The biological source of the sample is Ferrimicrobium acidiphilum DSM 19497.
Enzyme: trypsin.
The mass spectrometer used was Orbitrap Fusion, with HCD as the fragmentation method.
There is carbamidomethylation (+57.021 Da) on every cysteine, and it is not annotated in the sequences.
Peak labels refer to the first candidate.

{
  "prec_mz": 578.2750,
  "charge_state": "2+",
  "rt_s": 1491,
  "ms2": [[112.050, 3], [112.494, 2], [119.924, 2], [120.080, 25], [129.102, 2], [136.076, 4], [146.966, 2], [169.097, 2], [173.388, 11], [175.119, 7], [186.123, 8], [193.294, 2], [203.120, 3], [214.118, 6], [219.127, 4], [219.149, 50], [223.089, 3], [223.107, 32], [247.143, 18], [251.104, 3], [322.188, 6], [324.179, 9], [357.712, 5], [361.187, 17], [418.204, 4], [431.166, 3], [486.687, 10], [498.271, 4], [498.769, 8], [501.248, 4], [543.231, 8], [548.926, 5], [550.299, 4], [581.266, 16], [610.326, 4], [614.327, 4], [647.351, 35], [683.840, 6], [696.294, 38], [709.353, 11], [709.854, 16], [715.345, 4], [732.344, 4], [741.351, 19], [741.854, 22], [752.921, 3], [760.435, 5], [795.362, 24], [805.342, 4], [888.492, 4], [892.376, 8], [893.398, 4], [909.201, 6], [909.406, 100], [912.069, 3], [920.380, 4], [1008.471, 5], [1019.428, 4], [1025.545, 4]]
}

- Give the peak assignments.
  175.119 is y1, 418.204 is y3, 581.266 is y4, 696.294 is y5, 795.362 is y6, 909.406 is y7, 1008.471 is y8, 247.143 is b2, 361.187 is b3, 892.376 is y7-17, 219.149 is a2, 186.123 is VN-28 internal, 214.118 is VN internal, 120.080 is imm. F, 136.076 is imm. Y

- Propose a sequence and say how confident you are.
  FVNVDYQDR - 99%
Probably mixed in: SYDM(ox)GHHQLPVEFR (3+, m/z 577.93): 251.104 is b2, 322.188 is y2, 550.299 is y4, 647.351 is y5, 760.435 is y6, 888.492 is y7, 1025.545 is y8